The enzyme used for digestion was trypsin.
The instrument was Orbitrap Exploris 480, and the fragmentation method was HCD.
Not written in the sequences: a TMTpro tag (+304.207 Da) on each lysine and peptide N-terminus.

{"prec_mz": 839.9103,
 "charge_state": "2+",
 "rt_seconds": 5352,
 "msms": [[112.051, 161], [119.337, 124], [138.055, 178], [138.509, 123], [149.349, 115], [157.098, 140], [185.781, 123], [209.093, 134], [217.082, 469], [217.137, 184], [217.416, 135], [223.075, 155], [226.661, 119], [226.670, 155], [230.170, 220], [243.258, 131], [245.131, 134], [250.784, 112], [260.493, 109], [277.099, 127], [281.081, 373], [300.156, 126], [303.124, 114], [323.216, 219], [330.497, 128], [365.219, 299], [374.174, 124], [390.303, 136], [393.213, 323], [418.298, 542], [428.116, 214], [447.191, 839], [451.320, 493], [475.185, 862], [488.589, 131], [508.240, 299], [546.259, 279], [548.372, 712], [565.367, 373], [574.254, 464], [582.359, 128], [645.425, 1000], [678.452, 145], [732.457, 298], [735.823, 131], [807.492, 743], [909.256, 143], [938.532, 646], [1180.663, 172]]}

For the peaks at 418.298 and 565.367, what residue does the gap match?
Delta = 147.069; match: phenylalanine (F) (residue mass 147.068).

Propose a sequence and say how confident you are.
LFLEMLEAM[Oxidation]M[Oxidation]D
Assignment confidence: almost certain, 99%

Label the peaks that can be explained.
217.08 is y2-64, 281.08 is y2, 374.17 is internal LEM, 390.30 is a1, 418.30 is b1, 428.12 is y3, 565.37 is b2, 678.45 is b3, 807.49 is b4, 938.53 is b5, 1180.66 is b7

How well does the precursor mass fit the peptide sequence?
The computed m/z is 839.9067; the error is therefore +4.3 ppm.

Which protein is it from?
Steroid hormone receptor ERR1 (ESRRA, P11474), residues 413 to 423.

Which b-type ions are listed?
b1, b2, b3, b4, b5 and b7.